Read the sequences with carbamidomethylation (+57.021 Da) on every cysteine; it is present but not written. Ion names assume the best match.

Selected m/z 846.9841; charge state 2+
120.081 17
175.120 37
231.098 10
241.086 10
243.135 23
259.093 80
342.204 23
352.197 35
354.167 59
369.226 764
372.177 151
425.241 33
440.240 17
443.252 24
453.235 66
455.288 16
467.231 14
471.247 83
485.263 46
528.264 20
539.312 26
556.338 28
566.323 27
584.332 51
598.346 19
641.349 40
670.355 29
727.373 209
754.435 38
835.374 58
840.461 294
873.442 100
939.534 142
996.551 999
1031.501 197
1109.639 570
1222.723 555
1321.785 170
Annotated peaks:
175.120 y(1) +R
369.226 y(3) +PP
670.355 y(6) +SVD
727.373 y(7) +G
840.461 y(8) +I
939.534 y(9) +V
996.551 y(10) +G
1109.639 y(11) +L
1222.723 y(12) +L
1321.785 y(13) +V
259.093 b(2) +EE
372.177 b(3) +L
471.247 b(4) +V
584.332 b(5) +L
754.435 b(7) +LG
352.197 y(3)-17
467.231 y(4)-17
241.086 b(2)-18
354.167 b(3)-18
453.235 b(4)-18
566.323 b(5)-18
231.098 a(2)
443.252 a(4)
556.338 a(5)
243.135 internal EL
342.204 internal ELV
455.288 internal ELVL
Best match: EELVLLGVIGSVDPPR - 99%
Mods: none
Calculated monoisotopic mass: 1691.9458 Da
Explained intensity: 89%
Bond coverage: 11 of 15
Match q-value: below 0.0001
Observed mass: 1691.954 Da

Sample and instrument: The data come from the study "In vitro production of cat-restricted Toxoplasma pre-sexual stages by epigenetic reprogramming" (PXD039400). Species listed for the study: Homo sapiens and Toxoplasma gondii RH. Conditions of this sample: strain: RH AP2XII-1 mAID / AP2XI-2 mAID; material: infected human foreskin fibroblast cells; genotype: AP2XII-1 and AP2XI-2 conditional double knockdown (auxin-inducible degron); treatment: indole-3-acetic acid (AP2 depletion); time: 48 h; medium: DMEM with 10% fetal bovine serum. Digestion was done with trypsin. Acquisition instrument: Q Exactive HF.